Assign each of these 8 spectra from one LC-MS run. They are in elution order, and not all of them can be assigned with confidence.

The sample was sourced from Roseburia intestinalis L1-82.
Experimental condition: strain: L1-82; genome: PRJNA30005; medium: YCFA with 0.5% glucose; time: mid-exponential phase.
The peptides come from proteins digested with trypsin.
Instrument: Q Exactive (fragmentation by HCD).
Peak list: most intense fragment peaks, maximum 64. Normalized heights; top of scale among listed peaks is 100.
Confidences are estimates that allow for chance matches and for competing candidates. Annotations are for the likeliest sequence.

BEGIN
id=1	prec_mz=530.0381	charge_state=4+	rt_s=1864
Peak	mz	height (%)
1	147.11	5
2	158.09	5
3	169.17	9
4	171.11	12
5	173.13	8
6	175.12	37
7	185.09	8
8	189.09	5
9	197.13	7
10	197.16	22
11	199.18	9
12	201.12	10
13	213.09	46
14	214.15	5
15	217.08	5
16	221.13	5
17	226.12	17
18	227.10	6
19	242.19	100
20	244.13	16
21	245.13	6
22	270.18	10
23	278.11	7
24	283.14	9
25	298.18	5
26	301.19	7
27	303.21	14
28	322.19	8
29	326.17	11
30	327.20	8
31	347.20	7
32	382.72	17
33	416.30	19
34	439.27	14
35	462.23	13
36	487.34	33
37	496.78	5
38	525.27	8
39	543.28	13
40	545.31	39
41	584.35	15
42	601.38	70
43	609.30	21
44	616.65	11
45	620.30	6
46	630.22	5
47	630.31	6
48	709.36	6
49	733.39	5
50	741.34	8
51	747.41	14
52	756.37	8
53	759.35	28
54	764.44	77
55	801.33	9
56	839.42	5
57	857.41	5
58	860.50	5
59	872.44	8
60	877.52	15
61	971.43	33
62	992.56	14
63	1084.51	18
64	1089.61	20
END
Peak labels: 175.12 = y1 +R, 303.21 = y2 +K, 416.30 = y3 +I, 487.34 = y4 +A, 601.38 = y5 +N, 301.19 = y5^2+, 764.44 = y6 +Y, 382.72 = y6^2+, 877.52 = y7 +I, 439.27 = y7^2+, 992.56 = y8 +D, 496.78 = y8^2+, 1089.61 = y9 +P, 545.31 = y9^2+, 839.42 = y14^2+, 616.65 = y16^3+ +GL, 270.18 = b2 +[Carbamidomethyl]-VI, 327.20 = b3 +G, 158.09 = y1-NH3, 584.35 = y5-NH3, 747.41 = y6-NH3, 860.50 = y7-NH3, 242.19 = a2, 171.11 = IG internal, 185.09 = PD-CO internal, 189.09 = ES-CO internal, 213.09 = PD internal, 217.08 = ES internal, 227.10 = EP internal, 244.13 = DK internal, 278.11 = YN internal, 326.17 = PDI internal, 462.23 = IYNA internal
Putative IDs: {"[Carbamidomethyl]-VIGLDKESEPDIYNAIKR": "70%"}
Precursor neutral mass: 2116.123 Da

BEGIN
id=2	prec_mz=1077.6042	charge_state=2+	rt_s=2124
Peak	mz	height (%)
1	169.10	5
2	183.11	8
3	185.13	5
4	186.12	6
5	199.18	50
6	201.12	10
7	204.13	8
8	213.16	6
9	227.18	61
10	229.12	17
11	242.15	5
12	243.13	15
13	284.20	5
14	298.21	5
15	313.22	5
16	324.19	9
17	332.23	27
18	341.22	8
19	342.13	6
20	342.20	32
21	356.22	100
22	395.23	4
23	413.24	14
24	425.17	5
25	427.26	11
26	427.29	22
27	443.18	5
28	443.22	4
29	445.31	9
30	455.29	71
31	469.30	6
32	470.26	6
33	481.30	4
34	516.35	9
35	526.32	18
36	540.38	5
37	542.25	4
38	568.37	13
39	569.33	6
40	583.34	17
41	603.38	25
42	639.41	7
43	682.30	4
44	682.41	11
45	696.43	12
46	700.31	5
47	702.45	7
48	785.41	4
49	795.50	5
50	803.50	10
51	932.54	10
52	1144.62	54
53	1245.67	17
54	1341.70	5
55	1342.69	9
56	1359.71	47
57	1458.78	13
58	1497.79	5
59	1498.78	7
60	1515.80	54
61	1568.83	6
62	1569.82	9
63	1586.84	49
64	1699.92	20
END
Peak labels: 204.13 = y1 +K[Carbamidomethyl], 332.23 = y2 +K, 445.31 = y3 +I, 516.35 = y4 +A, 603.38 = y5 +S, 702.45 = y6 +V, 803.50 = y7 +T, 932.54 = y8 +E, 1144.62 = y10 +PD, 1245.67 = y11 +T, 1359.71 = y12 +N, 1458.78 = y13 +V, 1515.80 = y14 +G, 1586.84 = y15 +A, 1699.92 = y16 +I, 227.18 = b2 +LI, 356.22 = b3 +E, 455.29 = b4 +V, 568.37 = b5 +I, 639.41 = b6 +A, 696.43 = b7 +G, 795.50 = b8 +V, 186.12 = y1-H2O, 1341.70 = y12-H2O, 1342.69 = y12-NH3, 1497.79 = y14-H2O, 1498.78 = y14-NH3, 1568.83 = y15-H2O, 1569.82 = y15-NH3, 785.41 = y15-NH3^2+, 199.18 = a2, 427.29 = a4, 540.38 = a5, 183.11 = TV-H2O internal, 185.13 = IA internal, 201.12 = TV internal, 213.16 = VI internal, 229.12 = EV internal, 242.15 = IAG internal, 243.13 = IE internal, 284.20 = VIA internal, 313.22 = AIK internal, 324.19 = IEV-H2O internal, 341.22 = VIAG internal, 342.13 = PDE internal, 342.20 = IEV internal, 413.24 = EVIA internal, 443.18 = TPDE internal, 542.25 = PDETV internal
Putative IDs: {"LIEVIAGVNTPDETVSAIKK[Carbamidomethyl]": "60%", "LIEVIAGVNTPDETVSAIK[Carbamidomethyl]K": "15%"}
Precursor neutral mass: 2153.194 Da

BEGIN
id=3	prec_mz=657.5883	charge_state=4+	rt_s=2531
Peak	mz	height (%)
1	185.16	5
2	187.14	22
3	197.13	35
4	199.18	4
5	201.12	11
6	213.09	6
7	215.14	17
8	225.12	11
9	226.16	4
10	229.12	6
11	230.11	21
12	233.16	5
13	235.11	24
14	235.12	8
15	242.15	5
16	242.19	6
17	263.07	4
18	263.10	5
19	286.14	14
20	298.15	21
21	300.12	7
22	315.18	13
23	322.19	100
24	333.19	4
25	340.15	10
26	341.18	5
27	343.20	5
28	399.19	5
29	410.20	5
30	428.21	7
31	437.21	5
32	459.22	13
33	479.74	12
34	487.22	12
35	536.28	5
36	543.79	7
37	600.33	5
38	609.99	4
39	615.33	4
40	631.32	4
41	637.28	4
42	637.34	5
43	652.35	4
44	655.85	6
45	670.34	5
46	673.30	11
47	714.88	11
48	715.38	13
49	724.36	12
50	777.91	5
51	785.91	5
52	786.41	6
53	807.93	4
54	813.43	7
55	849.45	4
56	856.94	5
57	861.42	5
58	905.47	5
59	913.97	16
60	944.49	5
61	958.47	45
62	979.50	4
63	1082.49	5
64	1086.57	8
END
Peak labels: nothing assigned
Putative IDs: no confident match
Precursor neutral mass: 2626.324 Da

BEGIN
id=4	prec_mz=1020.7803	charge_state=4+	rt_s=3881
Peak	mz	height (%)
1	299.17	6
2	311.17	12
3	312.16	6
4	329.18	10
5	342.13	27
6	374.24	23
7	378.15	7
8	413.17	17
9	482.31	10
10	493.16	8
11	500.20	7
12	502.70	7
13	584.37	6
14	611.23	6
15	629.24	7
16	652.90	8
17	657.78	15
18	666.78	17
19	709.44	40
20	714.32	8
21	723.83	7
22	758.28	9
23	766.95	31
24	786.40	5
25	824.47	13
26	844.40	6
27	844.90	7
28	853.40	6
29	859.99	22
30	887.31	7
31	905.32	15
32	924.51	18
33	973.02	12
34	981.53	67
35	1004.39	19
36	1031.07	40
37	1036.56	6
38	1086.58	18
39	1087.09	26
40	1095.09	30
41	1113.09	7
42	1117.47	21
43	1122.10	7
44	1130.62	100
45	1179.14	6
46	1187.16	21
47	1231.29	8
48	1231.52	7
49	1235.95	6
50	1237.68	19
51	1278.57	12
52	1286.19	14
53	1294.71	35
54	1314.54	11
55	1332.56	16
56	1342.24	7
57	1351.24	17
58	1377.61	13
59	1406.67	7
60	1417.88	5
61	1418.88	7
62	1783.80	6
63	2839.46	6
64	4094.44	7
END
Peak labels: 482.31 = y4, 584.37 = y10^2+, 652.90 = y11^2+ +H, 1417.88 = y12 +I, 709.44 = y12^2+, 766.95 = y13^2+ +D, 824.47 = y14^2+ +D, 859.99 = y15^2+ +A, 924.51 = y16^2+ +E, 981.53 = y17^2+ +N, 1031.07 = y18^2+ +V, 1095.09 = y19^2+ +Q, 1130.62 = y20^2+ +A, 1187.16 = y21^2+ +I, 1237.68 = y22^2+ +T, 1294.71 = y23^2+ +N, 1351.24 = y24^2+ +L, 374.24 = b3 +FLL, 786.40 = b7, 1278.57 = b11, 1377.61 = b12 +V, 973.02 = y17-NH3^2+, 1086.58 = y19-NH3^2+, 1122.10 = y20-NH3^2+, 1286.19 = y23-NH3^2+, 1342.24 = y24-H2O^2+, 299.17 = AQV internal, 311.17 = LNT-H2O internal, 329.18 = LNT internal, 342.13 = PED internal, 413.17 = PEDA internal, 493.16 = SEEM[Oxidation] internal, 500.20 = PEDAS internal, 629.24 = PEDASE internal, 1087.09 = y19-NH3^2+ 13C, 1418.88 = y12 13C
Putative IDs: {"FLLPEDASEEM[Oxidation]VLNTIAQVNEADDIHGVLLFRPLPR with an M+2 precursor": "99%"}
Formula: C182H289N47O57S | Monoisotopic mass: 4077.0881 Da | Source protein: Bifunctional protein FolD (folD, C7G6F4) | Precursor neutral mass: 4079.092 Da (M+2 peak)

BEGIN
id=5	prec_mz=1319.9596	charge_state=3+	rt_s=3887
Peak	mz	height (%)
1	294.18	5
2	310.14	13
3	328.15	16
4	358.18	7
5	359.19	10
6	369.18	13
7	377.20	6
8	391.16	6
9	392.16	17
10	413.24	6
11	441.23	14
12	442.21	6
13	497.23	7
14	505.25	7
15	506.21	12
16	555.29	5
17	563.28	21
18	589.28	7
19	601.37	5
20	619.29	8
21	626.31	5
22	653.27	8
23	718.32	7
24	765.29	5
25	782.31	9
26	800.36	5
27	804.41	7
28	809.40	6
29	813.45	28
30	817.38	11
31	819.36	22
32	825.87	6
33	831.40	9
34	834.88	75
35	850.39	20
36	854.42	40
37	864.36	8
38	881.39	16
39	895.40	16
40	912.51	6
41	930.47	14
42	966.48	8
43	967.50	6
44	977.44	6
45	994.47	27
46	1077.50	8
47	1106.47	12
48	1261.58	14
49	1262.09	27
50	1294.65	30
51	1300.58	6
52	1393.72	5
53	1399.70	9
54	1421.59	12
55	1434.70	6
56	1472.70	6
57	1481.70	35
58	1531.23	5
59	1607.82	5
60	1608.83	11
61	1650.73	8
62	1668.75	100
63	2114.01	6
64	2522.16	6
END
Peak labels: 377.20 = y3 +ETK, 563.28 = y4 +W, 850.39 = y7 +ASE, 1300.58 = y11, 1668.75 = y14 +PRD, 834.88 = y14^2+, 1077.50 = y19^2+, 2522.16 = y23, 1261.58 = y23^2+, 1481.70 = y27^2+, 1531.23 = y28^2+ +V, 358.18 = b3 +IPM[Oxidation], 505.25 = b4 +F, 619.29 = b5 +N, 895.40 = b7 +FE, 994.47 = b8 +V, 1434.70 = b12, 359.19 = y3-H2O, 1650.73 = y14-H2O, 825.87 = y14-H2O^2+, 1472.70 = y27-H2O^2+, 294.18 = b3-CH4SO, 555.29 = b5-CH4SO, 831.40 = b7-CH4SO, 930.47 = b8-CH4SO, 977.44 = b8-NH3, 966.48 = a8, 310.14 = PTE-H2O internal, 328.15 = PTE internal, 369.18 = PGVD internal, 391.16 = NFE internal, 392.16 = PM[Oxidation]F internal, 441.23 = PTEL internal, 506.21 = PM[Oxidation]FN internal, 653.27 = PM[Oxidation]FNF internal, 782.31 = PM[Oxidation]FNFE internal, 1262.09 = y23^2+ 13C
Putative IDs: {"IPM[Oxidation]FNFEVPTELPGVDSGILDPRDTYADASEWETK with an M+2 precursor": "90%"}
Formula: C177H263N41O60S | Monoisotopic mass: 3954.8510 Da | Source protein: Phosphoenolpyruvate carboxykinase (ATP) (pckA, C7GDF5) | Precursor neutral mass: 3956.857 Da (M+2 peak)

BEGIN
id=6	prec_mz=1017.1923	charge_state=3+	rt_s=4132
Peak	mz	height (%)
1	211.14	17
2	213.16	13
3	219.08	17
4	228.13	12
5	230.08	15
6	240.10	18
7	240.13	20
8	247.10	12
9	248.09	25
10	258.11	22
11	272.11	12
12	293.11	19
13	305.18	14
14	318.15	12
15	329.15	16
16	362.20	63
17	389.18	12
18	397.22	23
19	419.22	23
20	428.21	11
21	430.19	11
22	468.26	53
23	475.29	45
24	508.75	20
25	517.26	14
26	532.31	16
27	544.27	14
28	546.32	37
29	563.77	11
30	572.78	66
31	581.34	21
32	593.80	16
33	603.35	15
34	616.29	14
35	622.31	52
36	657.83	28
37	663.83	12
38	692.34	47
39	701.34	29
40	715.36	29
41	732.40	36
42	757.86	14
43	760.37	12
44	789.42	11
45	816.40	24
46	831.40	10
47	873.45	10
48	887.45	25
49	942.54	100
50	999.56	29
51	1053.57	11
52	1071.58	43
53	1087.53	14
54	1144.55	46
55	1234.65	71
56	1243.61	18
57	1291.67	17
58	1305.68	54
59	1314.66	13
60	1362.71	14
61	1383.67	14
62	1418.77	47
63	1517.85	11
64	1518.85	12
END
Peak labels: 305.18 = y3 +TGK, 362.20 = y4 +G, 475.29 = y5 +I, 546.32 = y6 +A, 732.40 = y7 +W, 942.54 = y9 +PI, 1071.58 = y10 +E, 1234.65 = y11 +Y, 1305.68 = y12 +A, 1418.77 = y13 +I, 616.29 = b5, 715.36 = b6 +V, 816.40 = b7 +T, 887.45 = b8 +A, 508.75 = b9^2+ +E, 1144.55 = b10 +Q, 572.78 = b10^2+, 1243.61 = b11 +V, 622.31 = b11^2+, 1314.66 = b12 +A, 657.83 = b12^2+, 701.34 = b13^2+ +S, 1053.57 = y10-H2O, 563.77 = b10-H2O^2+, 1383.67 = b13-H2O, 692.34 = b13-H2O^2+, 757.86 = b14-H2O^2+, 211.14 = PI internal, 213.16 = VI internal, 219.08 = SM internal, 228.13 = QV internal, 240.10 = EQ-H2O internal, 258.11 = EQ internal, 293.11 = YE internal, 318.15 = SMV internal, 329.15 = AEQ internal, 389.18 = VASM internal, 397.22 = PIW internal, 428.21 = AEQV internal, 430.19 = TAEQ internal, 468.26 = PIWA internal, 581.34 = PIWAI internal
Putative IDs: {"SDLK[Carbamidomethyl]DVTAEQVASMVIAYEPIWAIGTGK": "55%", "SD[Carbamidomethyl]LKDVTAEQVASMVIAYEPIWAIGTGK": "5%", "SDLKD[Carbamidomethyl]VTAEQVASMVIAYEPIWAIGTGK": "5%"}
Precursor neutral mass: 3048.555 Da

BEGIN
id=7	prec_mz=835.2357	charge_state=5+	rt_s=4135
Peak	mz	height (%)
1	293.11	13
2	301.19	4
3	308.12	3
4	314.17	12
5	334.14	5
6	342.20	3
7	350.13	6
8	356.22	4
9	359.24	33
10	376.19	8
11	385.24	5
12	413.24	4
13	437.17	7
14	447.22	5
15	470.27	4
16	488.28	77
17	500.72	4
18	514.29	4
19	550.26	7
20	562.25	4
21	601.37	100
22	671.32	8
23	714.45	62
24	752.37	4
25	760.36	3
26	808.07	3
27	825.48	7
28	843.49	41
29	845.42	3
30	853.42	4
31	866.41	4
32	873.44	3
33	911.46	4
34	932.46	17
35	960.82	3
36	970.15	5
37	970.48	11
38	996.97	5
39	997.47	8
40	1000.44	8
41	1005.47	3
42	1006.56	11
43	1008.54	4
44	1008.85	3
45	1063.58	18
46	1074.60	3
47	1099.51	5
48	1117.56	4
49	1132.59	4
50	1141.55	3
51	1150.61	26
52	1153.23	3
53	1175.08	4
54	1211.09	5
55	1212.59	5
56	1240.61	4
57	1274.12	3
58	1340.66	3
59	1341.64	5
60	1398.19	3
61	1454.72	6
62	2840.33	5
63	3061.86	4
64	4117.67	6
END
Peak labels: 359.24 = y3 +LAR, 488.28 = y4 +E, 601.37 = y5 +L, 301.19 = y5^2+, 714.45 = y6 +I, 843.49 = y7 +E, 1006.56 = y8 +Y, 1063.58 = y9 +G, 1150.61 = y10 +S, 314.17 = b3 +VVD, 413.24 = b4 +V, 514.29 = b5 +T, 1000.44 = b9, 500.72 = b9^2+, 1099.51 = b10 +V, 550.26 = b10^2+, 1212.59 = b11 +I, 1341.64 = b12 +E, 671.32 = b12^2+, 1454.72 = b13 +L, 996.97 = b18^2+, 1117.56 = b20^2+ +KL, 1175.08 = b21^2+ +D, 1340.66 = b24^2+ +AFL, 1398.19 = b25^2+ +D, 932.46 = b25^3+, 970.15 = b26^3+ +L, 1153.23 = b31^3+, 470.27 = y4-H2O, 825.48 = y7-H2O, 385.24 = a4, 293.11 = YE internal, 308.12 = SGY internal, 334.14 = DAF internal, 342.20 = VIE internal, 350.13 = GYE internal, 356.22 = IEL internal, 376.19 = FLD internal, 437.17 = SGYE internal, 447.22 = SM[Oxidation]VI internal, 970.48 = b26^3+ 13C, 997.47 = b18^2+ 13C
Putative IDs: {"VVDVTHDSM[Oxidation]VIELTGHQDKLDAFLDLLSGYEILELAR with an M+1 precursor": "99%"}
Formula: C185H296N46O61S | Monoisotopic mass: 4170.1195 Da | Source protein: Acetolactate synthase small subunit (ilvN, C7GFH2) | Precursor neutral mass: 4171.142 Da (M+1 peak)

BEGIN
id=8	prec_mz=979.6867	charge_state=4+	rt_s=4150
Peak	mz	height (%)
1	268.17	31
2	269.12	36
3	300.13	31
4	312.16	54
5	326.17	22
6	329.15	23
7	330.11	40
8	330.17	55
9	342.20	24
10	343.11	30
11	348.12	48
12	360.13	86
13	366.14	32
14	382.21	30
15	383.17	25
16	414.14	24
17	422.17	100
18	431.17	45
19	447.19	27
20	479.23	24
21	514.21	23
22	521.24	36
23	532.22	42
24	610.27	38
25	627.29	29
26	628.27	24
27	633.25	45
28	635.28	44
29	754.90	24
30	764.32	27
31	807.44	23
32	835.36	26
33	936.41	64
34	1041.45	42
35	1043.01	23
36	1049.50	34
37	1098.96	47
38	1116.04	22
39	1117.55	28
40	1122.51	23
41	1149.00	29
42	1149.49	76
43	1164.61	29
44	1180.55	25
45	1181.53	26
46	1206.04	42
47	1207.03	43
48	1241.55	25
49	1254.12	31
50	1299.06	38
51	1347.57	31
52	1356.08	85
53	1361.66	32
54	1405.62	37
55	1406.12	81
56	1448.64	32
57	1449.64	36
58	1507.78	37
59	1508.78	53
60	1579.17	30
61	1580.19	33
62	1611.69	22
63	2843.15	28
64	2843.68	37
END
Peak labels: 422.17 = y3 +C[Carbamidomethyl]DK, 521.24 = y4 +V, 635.28 = y5 +N, 764.32 = y6 +E, 835.36 = y7 +A, 936.41 = y8 +T, 1049.50 = y9 +I, 1180.55 = y10 +M, 1448.64 = y12 +HM, 1611.69 = y13 +Y, 1041.45 = y17^2+, 1098.96 = y18^2+ +D, 1149.49 = y19^2+ +T, 1206.04 = y20^2+ +L, 1241.55 = y21^2+ +A, 1299.06 = y22^2+ +D, 1356.08 = y23^2+ +N, 1405.62 = y24^2+ +V, 1579.17 = y27^2+ +DTM, 360.13 = b3 +MNN, 431.17 = b4 +A, 532.22 = b5 +T, 1347.57 = y23-NH3^2+, 343.11 = b3-NH3, 414.14 = b4-NH3, 514.21 = b5-H2O, 627.29 = b6-H2O, 628.27 = b6-NH3, 300.13 = NNA internal, 312.16 = IDT-H2O internal, 329.15 = VND internal, 330.11 = DTM-H2O internal, 330.17 = IDT internal, 342.20 = IID internal, 348.12 = DTM internal, 447.19 = DTMV internal, 1406.12 = y24^2+ 13C, 1449.64 = y12 13C
Putative IDs: {"MNNATIIDTMVNDALTDAFN[Deamidated]HYHMMITAENVC[Carbamidomethyl]DK with an M+1 precursor": "90%"}
Formula: C164H256N44O57S5 | Monoisotopic mass: 3913.7090 Da | Precursor neutral mass: 3914.718 Da (M+1 peak)